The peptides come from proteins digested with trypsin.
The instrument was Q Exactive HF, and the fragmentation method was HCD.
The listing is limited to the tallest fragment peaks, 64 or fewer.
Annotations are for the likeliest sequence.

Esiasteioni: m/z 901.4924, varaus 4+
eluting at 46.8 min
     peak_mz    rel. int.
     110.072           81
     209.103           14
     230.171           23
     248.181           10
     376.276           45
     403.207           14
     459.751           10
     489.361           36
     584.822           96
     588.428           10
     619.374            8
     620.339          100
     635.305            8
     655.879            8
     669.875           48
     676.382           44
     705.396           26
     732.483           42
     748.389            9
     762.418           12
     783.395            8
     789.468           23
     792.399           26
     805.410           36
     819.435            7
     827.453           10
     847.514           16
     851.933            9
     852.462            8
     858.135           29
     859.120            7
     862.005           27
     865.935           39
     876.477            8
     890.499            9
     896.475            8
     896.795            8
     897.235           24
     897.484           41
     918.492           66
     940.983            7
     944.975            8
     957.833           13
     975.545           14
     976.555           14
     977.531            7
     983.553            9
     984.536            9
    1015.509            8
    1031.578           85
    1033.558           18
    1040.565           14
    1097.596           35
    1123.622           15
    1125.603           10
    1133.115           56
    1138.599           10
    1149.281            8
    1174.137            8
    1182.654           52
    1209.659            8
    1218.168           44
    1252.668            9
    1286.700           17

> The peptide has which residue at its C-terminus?
Lysine, written K.

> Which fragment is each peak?
110.072 = imm H, 209.103 = int(HA), 230.171 = intact tag, 376.276 = y_1, 489.361 = y_2, 584.822 = b_9++, 588.428 = y_3, 620.339 = b_10++, 635.305 = b_4, 669.875 = b_11++, 705.396 = b_12++, 732.483 = y_5, 748.389 = b_5, 762.418 = b_13++, 805.410 = b_6, 819.435 = b_14++, 827.453 = b_19+++, 847.514 = y_6, 858.135 = y_19+++, 862.005 = y_11++, 876.477 = b_20+++, 890.499 = a_7, 897.235 = precursor-NH3++++, 897.484 = precursor-NH3++++ iso1, 918.492 = b_7, 940.983 = b_16++, 957.833 = b_22+++, 976.555 = y_7, 983.553 = y_13++, 1031.578 = b_8, 1040.565 = y_14++, 1097.596 = y_15++, 1123.622 = y_8, 1133.115 = y_16++, 1174.137 = y_17-NH3++, 1182.654 = y_17++, 1209.659 = y_18-NH3++, 1218.168 = y_18++, 1252.668 = y_9, 1286.700 = y_19++

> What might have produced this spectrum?
(tmt)-SC(cam)GTIGLIHAVANNQDK(tmt)LEFEDGSVLK(tmt) (prob. 0.99)

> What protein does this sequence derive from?
Ubiquitin carboxyl-terminal hydrolase isozyme L1 (Uchl1, Q00981), residues 89 to 115.